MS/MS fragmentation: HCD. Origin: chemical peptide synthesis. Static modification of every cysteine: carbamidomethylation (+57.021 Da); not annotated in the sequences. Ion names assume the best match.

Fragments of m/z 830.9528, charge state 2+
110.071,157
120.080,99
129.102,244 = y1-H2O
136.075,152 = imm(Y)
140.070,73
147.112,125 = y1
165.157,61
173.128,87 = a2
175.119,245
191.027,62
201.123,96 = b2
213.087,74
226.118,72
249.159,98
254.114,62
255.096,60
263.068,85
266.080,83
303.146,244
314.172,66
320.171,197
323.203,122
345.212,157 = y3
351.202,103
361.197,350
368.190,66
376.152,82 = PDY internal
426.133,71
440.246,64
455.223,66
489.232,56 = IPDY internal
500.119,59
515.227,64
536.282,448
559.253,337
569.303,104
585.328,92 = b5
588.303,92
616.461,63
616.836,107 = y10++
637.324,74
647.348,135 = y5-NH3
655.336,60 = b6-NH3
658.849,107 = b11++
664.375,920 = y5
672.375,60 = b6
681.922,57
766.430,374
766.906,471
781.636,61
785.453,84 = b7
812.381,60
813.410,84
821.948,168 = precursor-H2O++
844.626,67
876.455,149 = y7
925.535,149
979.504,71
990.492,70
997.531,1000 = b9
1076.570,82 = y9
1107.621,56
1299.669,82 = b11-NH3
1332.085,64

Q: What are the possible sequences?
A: ISLDRSIPDYRPTK
Estimated confidence: 0.99

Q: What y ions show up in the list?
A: y1, y3, y5, y7, y9 and y10.

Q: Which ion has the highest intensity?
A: m/z 997.531: b9, the first 9 residues (ISLDRSIPD), charge 1+.

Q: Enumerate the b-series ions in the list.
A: b2, b5, b6, b7, b9 and b11.

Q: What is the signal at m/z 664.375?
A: It is y5 at m/z 664.375: the last 5 residues (YRPTK), charge 1+.